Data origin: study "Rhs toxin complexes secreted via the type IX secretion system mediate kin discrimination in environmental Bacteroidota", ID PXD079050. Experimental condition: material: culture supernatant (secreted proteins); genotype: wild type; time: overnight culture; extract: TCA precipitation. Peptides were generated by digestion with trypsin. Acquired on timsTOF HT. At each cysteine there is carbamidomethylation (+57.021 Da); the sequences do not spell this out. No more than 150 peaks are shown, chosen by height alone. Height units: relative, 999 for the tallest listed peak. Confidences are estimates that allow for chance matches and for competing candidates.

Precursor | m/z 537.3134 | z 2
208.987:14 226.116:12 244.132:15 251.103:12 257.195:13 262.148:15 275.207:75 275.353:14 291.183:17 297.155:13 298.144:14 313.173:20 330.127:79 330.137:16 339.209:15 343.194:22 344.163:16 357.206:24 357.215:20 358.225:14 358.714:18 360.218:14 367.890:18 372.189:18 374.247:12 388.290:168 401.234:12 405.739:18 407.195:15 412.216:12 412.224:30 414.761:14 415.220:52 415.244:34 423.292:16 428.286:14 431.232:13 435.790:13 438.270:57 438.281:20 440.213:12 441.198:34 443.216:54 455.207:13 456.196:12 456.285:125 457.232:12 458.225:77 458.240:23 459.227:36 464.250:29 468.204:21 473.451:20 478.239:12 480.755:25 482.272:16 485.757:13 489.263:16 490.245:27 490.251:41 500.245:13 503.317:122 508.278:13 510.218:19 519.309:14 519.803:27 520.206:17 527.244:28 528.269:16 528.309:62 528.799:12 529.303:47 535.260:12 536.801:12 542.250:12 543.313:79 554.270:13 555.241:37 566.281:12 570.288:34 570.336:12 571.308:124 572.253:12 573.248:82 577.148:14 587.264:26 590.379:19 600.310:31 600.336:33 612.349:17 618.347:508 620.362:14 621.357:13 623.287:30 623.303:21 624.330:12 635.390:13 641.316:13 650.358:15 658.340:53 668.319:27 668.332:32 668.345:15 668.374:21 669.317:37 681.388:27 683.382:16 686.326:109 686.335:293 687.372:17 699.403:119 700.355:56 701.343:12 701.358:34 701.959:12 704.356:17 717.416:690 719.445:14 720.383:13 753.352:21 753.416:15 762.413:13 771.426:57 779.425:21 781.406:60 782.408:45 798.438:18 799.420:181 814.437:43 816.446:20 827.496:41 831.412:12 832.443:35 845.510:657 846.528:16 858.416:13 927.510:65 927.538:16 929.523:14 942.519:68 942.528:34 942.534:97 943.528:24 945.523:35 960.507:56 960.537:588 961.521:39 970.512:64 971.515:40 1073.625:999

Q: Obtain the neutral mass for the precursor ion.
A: Neutral mass: 1072.612 Da; formula: (m/z − 1.00728) × 2.

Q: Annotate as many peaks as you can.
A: {"275.207": "y(2) +KK", "388.290": "y(3) +I", "503.317": "y(4) +D", "618.347": "y(5) +D", "717.416": "y(6) +V", "845.510": "y(7) +K", "960.537": "y(8) +D", "357.215": "b(3) +LDK", "456.285": "b(4) +V", "571.308": "b(5) +D", "686.335": "b(6) +D", "799.420": "b(7) +I", "927.510": "b(8) +K", "257.195": "y(2)-H2O", "600.336": "y(5)-H2O", "699.403": "y(6)-H2O", "827.496": "y(7)-H2O", "942.528": "y(8)-H2O", "438.270": "b(4)-H2O", "668.319": "b(6)-H2O", "669.317": "b(6)-NH3", "781.406": "b(7)-H2O", "428.286": "a(4)", "543.313": "a(5)", "658.340": "a(6)", "771.426": "a(7)", "528.309": "prec-H2O++", "528.799": "prec-NH3++", "1073.625": "prec", "330.127": "internal-VDD", "443.216": "internal-VDDI", "458.225": "internal-DKVD", "459.227": "internal-DKVD iso1", "782.408": "b(7)-H2O iso1", "943.528": "y(8)-H2O iso1"}

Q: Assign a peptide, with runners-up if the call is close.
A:
  LDKVDDIKK: 0.99

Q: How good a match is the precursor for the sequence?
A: theoretical_mz=537.3137; error=-0.5 ppm.